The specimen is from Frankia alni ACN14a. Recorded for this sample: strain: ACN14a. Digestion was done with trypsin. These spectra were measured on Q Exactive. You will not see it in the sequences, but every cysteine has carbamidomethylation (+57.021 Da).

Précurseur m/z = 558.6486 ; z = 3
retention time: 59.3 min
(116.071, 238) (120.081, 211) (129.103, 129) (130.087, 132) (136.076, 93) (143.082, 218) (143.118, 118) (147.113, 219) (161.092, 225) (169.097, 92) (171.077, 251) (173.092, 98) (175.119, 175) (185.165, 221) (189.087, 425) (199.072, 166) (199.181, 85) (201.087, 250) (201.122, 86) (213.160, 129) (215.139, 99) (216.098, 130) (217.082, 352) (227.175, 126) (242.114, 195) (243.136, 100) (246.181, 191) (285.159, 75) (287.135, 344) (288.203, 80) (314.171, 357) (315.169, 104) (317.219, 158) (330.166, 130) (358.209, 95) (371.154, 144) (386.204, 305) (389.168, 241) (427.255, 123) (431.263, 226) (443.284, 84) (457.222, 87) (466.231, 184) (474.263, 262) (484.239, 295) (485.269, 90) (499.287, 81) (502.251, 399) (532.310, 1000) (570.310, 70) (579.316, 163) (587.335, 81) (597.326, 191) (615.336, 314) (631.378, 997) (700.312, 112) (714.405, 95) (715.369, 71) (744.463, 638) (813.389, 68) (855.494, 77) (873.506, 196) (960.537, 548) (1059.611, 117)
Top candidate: STAELLVSELVTNAVK (prob. 99%)
Formula: C73H128N18O26 | Calculated mass: 1672.9247 Da | Backbone bonds with an ion: 13 of 15 | Taxon: Frankia alni
Marked peaks: 129.103 (y1-H2O); 130.087 (y1-NH3); 147.113 (y1); 161.092 (a2); 171.077 (b2-H2O); 173.092 (internal TA); 185.165 (internal LV-CO); 189.087 (b2); 199.072 (internal SE-H2O); 199.181 (internal LL-CO); 201.087 (internal AE); 201.122 (internal VT); 213.160 (internal LV); 215.139 (internal EL-CO); 216.098 (internal TN); 217.082 (internal SE); 227.175 (internal LL); 242.114 (b3-H2O); 243.136 (internal EL); 246.181 (y2); 285.159 (internal NAV); 287.135 (internal TNA); 314.171 (internal AEL); 315.169 (internal VTN); 317.219 (y3); 330.166 (internal SEL); 371.154 (b4-H2O); 386.204 (internal VTNA); 389.168 (b4); 427.255 (internal AELL); 431.263 (y4); 484.239 (b5-H2O); 502.251 (b5); 532.310 (y5); 597.326 (b6-H2O); 615.336 (b6); 631.378 (y6); 714.405 (b7); 744.463 (y7); 855.494 (y8-H2O); 873.506 (y8); 960.537 (y9); 1059.611 (y10)